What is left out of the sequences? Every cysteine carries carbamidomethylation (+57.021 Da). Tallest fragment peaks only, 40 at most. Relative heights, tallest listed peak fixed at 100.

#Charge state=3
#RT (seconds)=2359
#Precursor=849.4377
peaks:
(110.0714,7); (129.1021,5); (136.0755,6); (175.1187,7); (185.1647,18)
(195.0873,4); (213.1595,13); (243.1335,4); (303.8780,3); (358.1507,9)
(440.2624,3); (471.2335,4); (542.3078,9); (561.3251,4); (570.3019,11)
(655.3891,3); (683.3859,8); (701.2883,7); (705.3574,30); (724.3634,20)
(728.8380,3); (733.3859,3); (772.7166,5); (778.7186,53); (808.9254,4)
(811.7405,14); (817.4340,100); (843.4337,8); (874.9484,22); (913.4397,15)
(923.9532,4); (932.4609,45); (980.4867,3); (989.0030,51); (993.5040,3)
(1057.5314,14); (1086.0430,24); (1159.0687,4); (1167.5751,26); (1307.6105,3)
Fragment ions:
175.12 → y1 +R
440.26 → y7(2+)
561.33 → y9(2+) +IE
733.39 → y12(2+) +SQE
817.43 → y14(2+) +PA
874.95 → y15(2+) +D
932.46 → y16(2+) +D
989.00 → y17(2+) +L
1057.53 → y18(2+) +H
1086.04 → y19(2+) +G
724.36 → y19(3+)
1167.58 → y20(2+) +Y
778.72 → y20(3+)
811.74 → y21(3+) +V
213.16 → b2 +IV
570.30 → b5 +YGH
683.39 → b6 +L
913.44 → b8 +DD
808.93 → y14-17(2+)
923.95 → y16-17(2+)
980.49 → y17-17(2+)
1159.07 → y20-17(2+)
185.16 → a2
542.31 → a5
655.39 → a6
843.43 → parent-18(3+)
195.09 → internal GH
243.13 → internal EI
358.15 → internal YGH
471.23 → internal YGHL
110.07 → imm(H)
136.08 → imm(Y)
Sequence: IVYGHLDDPASQEIERGKSYLR (0.99)
Modified residues: none | Molecular formula: C112H176N32O36 | Calculated monoisotopic mass: 2545.2925 Da | Precursor mass error: -0.5 ppm | Cleavages seen: 12 of 21 | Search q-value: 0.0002 | Protein: Aconitate hydratase, mitochondrial (ACO2, Q99798) | Position in protein: 69-90 | Organism: Homo sapiens

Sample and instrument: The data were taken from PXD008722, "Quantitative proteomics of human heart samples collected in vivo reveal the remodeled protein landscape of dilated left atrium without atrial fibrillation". The sample material stems from Homo sapiens. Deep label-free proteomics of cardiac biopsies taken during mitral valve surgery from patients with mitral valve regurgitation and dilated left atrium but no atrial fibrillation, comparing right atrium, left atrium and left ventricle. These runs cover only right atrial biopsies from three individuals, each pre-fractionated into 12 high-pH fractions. Experimental condition: material: right atrium biopsy; clinical group: mitral valve regurgitation; fraction: 8. enzyme=trypsin. How were the spectra acquired? On Q Exactive, using HCD.